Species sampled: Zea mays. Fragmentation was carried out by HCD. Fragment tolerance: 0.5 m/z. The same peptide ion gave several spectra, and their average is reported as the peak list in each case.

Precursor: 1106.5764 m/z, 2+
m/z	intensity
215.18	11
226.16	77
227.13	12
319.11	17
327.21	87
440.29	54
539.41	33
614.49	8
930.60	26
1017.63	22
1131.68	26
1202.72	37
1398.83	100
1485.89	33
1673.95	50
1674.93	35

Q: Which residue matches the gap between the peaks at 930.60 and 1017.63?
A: The spacing of 87.03 matches serine (S), whose residue mass is 87.03.

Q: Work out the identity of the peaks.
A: y3 at 319.11, y10 at 930.60, y11 at 1017.63, y12 at 1131.68, y13 at 1202.72, y15 at 1398.83, y16 at 1485.89, y18 at 1673.95, b2 at 226.16, b3 at 327.21, b4 at 440.29, b5 at 539.41, y18 isotope at 1674.93

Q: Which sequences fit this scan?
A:
* PQTLVTSSPVANSVSPVTGADGK [0.99]

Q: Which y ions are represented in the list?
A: y3, y10, y11, y12, y13, y15, y16 and y18.

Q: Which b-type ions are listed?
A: b2, b3, b4 and b5.

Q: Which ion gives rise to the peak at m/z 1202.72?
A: You are looking at y13 at m/z 1202.72, which corresponds to the last 13 residues (ANSVSPVTGADGK), charge 1+.